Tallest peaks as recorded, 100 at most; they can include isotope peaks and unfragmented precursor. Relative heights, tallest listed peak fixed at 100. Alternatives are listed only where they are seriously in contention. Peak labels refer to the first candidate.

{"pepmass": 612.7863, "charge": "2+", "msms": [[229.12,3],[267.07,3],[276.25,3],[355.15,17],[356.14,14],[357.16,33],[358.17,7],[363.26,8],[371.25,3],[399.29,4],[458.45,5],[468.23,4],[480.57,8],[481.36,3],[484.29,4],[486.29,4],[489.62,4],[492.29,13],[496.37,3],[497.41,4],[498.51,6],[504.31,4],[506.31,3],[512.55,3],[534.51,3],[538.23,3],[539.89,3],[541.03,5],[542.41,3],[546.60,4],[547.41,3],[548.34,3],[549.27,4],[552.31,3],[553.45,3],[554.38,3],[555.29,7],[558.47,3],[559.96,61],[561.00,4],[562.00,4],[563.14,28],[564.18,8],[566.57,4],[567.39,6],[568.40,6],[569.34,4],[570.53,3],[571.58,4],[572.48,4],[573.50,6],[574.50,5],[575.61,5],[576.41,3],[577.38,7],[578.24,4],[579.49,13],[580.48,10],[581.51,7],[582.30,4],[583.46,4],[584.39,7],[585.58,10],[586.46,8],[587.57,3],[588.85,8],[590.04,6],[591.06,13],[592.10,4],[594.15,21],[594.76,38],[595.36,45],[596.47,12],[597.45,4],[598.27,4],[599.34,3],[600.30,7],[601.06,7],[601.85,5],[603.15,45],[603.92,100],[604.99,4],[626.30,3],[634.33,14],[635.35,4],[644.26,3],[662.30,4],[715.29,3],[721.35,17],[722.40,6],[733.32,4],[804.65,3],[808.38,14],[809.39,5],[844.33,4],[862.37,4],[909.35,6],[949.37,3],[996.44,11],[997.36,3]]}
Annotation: b2 229.12 | y2 276.25 | y3 363.26 | b5-H2O 486.29 | y4 492.29 | b5 504.31 | y5 563.14 | y5 isotope 564.18 | parent-H2O++ 603.92 | y6 634.33 | y6 isotope 635.35 | b7-H2O 644.26 | b7 662.30 | b8-H2O 715.29 | y7 721.35 | y7 isotope 722.40 | b8 733.32 | y8 808.38 | y8 isotope 809.39 | b9-H2O 844.33 | b9 862.37 | y9 909.35 | b10 949.37 | y10 996.44 | y10 isotope 997.36
Proposed peptide: LDSTSSAAESTR
How sure: near certain
Lower-ranked matches: nothing close
Modifications: none; Explained intensity: 31%; Observed mass: 1223.558 Da; Residues the ladder does not order: L1-D2, T11-R12

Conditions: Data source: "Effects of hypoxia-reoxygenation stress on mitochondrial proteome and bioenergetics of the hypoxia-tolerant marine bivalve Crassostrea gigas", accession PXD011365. Organism: Magallana gigas. Recorded for this sample: material: gill mitochondria; extract: phosphoprotein-enriched mitochondrial proteins. The proteins underwent trypsin digestion. Expect fragment mass errors of up to 0.5 m/z.